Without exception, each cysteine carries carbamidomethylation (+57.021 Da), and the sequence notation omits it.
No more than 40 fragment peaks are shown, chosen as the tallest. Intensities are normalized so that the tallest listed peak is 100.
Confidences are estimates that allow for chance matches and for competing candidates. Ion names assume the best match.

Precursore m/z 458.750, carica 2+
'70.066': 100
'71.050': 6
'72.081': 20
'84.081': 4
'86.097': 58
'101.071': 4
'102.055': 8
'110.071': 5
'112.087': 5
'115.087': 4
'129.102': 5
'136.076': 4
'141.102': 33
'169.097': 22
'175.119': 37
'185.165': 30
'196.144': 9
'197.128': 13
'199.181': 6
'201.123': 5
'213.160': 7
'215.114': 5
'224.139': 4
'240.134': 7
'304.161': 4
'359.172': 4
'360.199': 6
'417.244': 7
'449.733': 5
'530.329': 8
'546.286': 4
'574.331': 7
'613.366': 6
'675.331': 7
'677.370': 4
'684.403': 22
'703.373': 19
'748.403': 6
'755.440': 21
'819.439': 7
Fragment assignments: y1 +R at 175.119 | y2 +E at 304.161 | y3 +I at 417.244 | y4 +L at 530.329 | y5 +M[+15.9949] at 677.370 | y6 +A at 748.403 | y7 +A at 819.439 | b2 +PA at 169.097 | b3 +A at 240.134 | y5-CH4SO at 613.366 | y6-CH4SO at 684.403 | y7-CH4SO at 755.440 | a2 at 141.102 | imm P at 70.066 | imm L/I at 86.097 | imm E at 102.055 | imm R-NH3 at 112.087
Candidates:
- PAAM[+15.9949]LIER, probability 0.99
Formula: C39H69N11O12S; Theoretical neutral mass: 915.4848 Da; Backbone bonds with an ion: 7 of 7; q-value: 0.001; From protein: Laminin subunit beta-1 (LAMB1, A0A8C0PGS7); Protein's organism: Canis lupus; Order taken from the database: none

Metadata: The sample analysed here came from Canis lupus familiaris. The study asks how in vitro aging (serial passaging) of canine adipose-derived mesenchymal stem cells changes their gene expression and secretome. Conditioned serum-free medium was collected from cells of six donors at passages 3 and 6 and analysed by LC-MS/MS proteomics. Recorded for this sample: strain: adipose-derived mesenchymal stem cells; material: secretome (conditioned culture medium); health: healthy donor; medium: serum-free DMEM low glucose, 48 h; extract: TCA/deoxycholate protein precipitation, trypsin digest. The protease here was trypsin. Spectra from Q Exactive Plus.